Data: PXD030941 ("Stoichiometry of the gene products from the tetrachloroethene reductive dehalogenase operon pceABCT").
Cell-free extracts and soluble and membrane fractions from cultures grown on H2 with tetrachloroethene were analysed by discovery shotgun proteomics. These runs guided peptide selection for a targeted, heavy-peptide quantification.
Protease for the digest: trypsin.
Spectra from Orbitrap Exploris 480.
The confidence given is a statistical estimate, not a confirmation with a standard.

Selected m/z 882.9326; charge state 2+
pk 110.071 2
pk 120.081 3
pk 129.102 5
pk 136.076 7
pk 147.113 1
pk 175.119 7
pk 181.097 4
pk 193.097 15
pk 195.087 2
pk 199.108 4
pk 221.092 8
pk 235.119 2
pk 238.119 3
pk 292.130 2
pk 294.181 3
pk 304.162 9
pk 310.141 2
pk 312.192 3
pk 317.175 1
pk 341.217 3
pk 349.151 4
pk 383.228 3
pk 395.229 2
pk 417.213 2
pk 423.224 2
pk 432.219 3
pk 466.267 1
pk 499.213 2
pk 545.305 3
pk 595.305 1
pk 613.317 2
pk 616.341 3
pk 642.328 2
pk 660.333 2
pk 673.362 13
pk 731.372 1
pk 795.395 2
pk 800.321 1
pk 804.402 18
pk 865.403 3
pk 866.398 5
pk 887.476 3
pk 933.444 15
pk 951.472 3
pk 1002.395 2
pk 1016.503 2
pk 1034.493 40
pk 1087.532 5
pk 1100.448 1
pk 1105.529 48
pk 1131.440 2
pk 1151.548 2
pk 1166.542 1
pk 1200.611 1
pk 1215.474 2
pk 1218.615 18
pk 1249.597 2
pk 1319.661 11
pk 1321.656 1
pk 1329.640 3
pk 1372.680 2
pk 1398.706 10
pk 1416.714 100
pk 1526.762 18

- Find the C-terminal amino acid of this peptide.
  R, that is, arginine.

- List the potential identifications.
  GYQPTLATEMGALQER (prob. 0.99)

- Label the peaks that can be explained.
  {"y(1)": 175.12, "y(2)": 304.16, "y(3)": 432.22, "y(4)": 545.31, "y(5)": 616.34, "y(6)": 673.36, "y(7)": 804.40, "y(8)": 933.44, "y(9)": 1034.49, "y(10)": 1105.53, "y(11)": 1218.62, "y(12)": 1319.66, "y(13)": 1416.71, "b(2)": 221.09, "b(3)": 349.15, "b(6)": 660.33, "b(7)": 731.37, "y(11)-H2O": 1200.61, "y(13)-H2O": 1398.71, "y(14)-H2O": 1526.76, "b(6)-H2O": 642.33, "a(2)": 193.10, "int PT-H2O": 181.10, "int PT": 199.11, "int YQ": 292.13, "int PTL-H2O": 294.18, "int PTL": 312.19, "int PTLA": 383.23, "int PTLATE": 613.32, "Y immonium": 136.08}

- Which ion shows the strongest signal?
  The m/z 1416.714 peak is y(13), meaning the last 13 residues (PTLATEMGALQER), charge 1+.

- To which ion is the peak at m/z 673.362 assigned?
  At m/z 673.362: y(6), corresponding to the last 6 residues (GALQER), charge 1+.